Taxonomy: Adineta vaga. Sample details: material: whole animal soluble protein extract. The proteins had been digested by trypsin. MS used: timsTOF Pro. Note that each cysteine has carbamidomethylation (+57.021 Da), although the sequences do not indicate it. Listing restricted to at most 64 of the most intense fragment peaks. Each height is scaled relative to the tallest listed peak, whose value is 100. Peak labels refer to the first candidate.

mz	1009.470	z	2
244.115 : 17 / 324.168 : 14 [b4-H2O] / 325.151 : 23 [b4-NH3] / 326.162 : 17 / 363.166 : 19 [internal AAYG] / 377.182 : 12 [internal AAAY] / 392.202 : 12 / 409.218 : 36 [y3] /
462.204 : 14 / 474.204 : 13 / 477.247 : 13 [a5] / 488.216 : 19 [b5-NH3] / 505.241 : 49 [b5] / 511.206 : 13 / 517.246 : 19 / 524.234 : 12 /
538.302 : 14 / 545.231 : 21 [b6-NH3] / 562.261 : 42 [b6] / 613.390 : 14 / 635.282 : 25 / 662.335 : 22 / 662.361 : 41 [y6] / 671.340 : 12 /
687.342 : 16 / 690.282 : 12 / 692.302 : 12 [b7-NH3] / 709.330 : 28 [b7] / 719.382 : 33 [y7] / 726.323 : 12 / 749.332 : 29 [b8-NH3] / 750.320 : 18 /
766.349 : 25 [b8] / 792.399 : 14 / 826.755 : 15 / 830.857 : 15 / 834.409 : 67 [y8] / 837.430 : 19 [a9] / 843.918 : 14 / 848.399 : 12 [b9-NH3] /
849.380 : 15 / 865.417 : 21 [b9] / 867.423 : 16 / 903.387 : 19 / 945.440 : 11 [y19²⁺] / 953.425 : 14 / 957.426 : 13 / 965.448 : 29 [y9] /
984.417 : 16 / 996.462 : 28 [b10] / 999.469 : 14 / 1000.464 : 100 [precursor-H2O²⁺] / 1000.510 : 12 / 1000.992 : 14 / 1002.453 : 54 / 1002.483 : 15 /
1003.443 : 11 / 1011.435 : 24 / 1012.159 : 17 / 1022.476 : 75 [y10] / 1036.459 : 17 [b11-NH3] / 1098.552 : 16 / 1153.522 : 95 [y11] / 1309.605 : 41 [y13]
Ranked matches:
- QAAAYGFGVMGMS[Formyl]GGPVYAR (confidence 90%)
Chemical formula: C89H132N24O26S2
Bonds covered: 12 of 19
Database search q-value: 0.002
Precursor neutral mass: 2016.925 Da